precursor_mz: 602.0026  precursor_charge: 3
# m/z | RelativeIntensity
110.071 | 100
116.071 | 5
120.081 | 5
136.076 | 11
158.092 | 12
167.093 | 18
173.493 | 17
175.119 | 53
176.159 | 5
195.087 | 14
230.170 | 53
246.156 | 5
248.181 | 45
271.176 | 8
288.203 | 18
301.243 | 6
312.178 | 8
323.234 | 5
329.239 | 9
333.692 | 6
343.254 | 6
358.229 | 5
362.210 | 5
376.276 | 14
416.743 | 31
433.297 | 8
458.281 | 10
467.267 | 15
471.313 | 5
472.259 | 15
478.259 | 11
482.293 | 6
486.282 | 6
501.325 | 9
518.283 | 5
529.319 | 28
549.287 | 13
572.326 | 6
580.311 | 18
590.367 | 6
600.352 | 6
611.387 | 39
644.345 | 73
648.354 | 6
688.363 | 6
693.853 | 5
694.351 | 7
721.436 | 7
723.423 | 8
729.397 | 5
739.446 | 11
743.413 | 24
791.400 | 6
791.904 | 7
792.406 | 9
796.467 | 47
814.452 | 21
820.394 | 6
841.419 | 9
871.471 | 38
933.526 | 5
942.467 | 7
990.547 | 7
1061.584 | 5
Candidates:
1. (tmt)-VEADVAGHGQE(-h2o)VLIR (probable)
Modified residues: a TMT 6/10/11-plex tag on the N-terminus and dehydration on E11; Elemental formula: C76[13C]4H131N22[15N]O24; Explained intensity: 65%; Stretches of unproven order: E11-L13
Interpreted peaks: 175.119 (y1), 288.203 (y2), 611.387 (y5), 739.446 (y6), 796.467 (y7), 933.526 (y8), 467.267 (y8^2), 990.547 (y9), 1061.584 (y10), 329.239 (b1), 458.281 (b2), 529.319 (b3), 644.345 (b4), 743.413 (b5), 814.452 (b6), 871.471 (b7), 158.092 (y1-NH3), 271.176 (y2-NH3), 721.436 (y6-H2O), 693.853 (b12-NH3^2), 301.243 (a1), 501.325 (a3), 167.093 (internal GH-CO), 195.087 (internal GH), 110.071 (imm. H), 230.170 (intact tag), 694.351 (b12-NH3^2 isotope)

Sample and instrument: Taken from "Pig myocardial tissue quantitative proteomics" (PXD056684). The sample comes from Sus scrofa domesticus. Sample conditions: strain: Large White; material: myocardial tissue. Proteins were proteolysed with trypsin. These are HCD spectra acquired on Orbitrap Fusion.